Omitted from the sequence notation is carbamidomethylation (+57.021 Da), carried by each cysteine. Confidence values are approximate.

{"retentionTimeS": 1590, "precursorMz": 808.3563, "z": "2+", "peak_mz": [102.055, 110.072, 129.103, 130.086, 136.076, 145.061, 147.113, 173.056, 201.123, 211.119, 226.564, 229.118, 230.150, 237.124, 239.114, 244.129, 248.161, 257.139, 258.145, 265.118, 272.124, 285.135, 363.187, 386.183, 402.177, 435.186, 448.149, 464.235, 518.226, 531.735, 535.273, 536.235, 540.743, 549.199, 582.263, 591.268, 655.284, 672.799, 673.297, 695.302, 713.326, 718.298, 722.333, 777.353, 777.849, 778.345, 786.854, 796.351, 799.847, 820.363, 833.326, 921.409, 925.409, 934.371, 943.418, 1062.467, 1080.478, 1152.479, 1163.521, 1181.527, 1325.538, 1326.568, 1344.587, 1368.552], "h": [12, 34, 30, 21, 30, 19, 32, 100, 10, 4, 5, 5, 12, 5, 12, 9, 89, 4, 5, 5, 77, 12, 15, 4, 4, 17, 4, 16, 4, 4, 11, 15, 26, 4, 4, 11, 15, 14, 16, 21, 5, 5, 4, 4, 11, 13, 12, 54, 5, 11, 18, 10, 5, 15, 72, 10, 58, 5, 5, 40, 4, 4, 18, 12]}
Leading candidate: [Carbamyl]-EVYTHFTCATDTK
P(correct): 0.90
Modifications: carbamylation on the N-terminus
Calculated monoisotopic mass: 1614.6984 Da
Precursor error: -0.2 ppm
Bonds covered: 12 of 12
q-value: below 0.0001
Residues the ladder does not order: none
Annotation:
Imm-E: 102.06
Imm-H: 110.07
y1-H2O: 129.10
y1-NH3: 130.09
Imm-Y: 136.08
a1: 145.06
y1: 147.11
b1: 173.06
int TH-CO: 211.12
y2-H2O: 230.15
int YT-CO: 237.12
int TH: 239.11
a2: 244.13
y2: 248.16
int HF-CO: 257.14
int YT: 265.12
b2: 272.12
int HF: 285.14
y3: 363.19
int THF: 386.18
int YTH: 402.18
b3: 435.19
int CATD: 448.15
y4: 464.24
b4-H2O: 518.23
y9-H2O++: 531.74
y5: 535.27
b4: 536.24
y9++: 540.74
y10-H2O++: 582.26
y10++: 591.27
b5-H2O: 655.28
y11++: 672.80
b5: 673.30
y6: 695.30
y12-H2O++: 713.33
y12++: 722.33
y7-H2O: 778.35
y7: 796.35
precursor-NH3++: 799.85
b6: 820.36
b7: 921.41
y8-H2O: 925.41
y8: 943.42
y9-H2O: 1062.47
y9: 1080.48
b9: 1152.48
y10-H2O: 1163.52
y10: 1181.53
y11-H2O: 1326.57
y11: 1344.59
b11: 1368.55

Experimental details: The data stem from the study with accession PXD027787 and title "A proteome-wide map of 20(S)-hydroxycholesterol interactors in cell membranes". Material from Mus musculus was analysed. Recorded for this sample: strain: NIH3T3; material: cell lysate; extract: biotinylated 20(S)-hydroxycholesterol probe pulldown. The proteins were cleaved with trypsin. Fragmentation = HCD.